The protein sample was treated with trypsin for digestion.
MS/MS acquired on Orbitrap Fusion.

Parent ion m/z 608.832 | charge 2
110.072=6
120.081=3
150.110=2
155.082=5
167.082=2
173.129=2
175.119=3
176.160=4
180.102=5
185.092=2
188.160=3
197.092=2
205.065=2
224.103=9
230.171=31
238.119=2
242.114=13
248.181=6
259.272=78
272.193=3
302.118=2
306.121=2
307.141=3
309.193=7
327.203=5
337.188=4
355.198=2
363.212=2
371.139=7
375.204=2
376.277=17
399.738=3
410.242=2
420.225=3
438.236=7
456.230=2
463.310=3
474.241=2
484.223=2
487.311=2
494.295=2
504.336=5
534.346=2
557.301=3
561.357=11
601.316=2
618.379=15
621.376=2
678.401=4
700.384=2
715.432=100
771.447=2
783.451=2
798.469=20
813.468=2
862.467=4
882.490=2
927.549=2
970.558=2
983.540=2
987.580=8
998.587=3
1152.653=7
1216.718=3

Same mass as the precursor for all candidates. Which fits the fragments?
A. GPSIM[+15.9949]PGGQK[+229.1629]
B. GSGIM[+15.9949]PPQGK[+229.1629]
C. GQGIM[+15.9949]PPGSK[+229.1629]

A
Series b and y, matched ions: 9 for A, 2 for B and 2 for C.

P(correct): 99%
Fragment ions:
b2: 155.082
PS-H2O internal: 167.082
PS internal: 185.092
b3-H2O: 224.103
whole tag: 230.171
b3: 242.114
M[+15.9949]PG internal: 302.118
a4: 327.203
b4-H2O: 337.188
b4: 355.198
y1: 376.277
b5-CH4SO: 438.236
b5-H2O: 484.223
y2-NH3: 487.311
y2: 504.336
y3: 561.357
y4: 618.379
y5: 715.432
y6-CH4SO: 798.469
y6: 862.467
y8-CH4SO: 998.587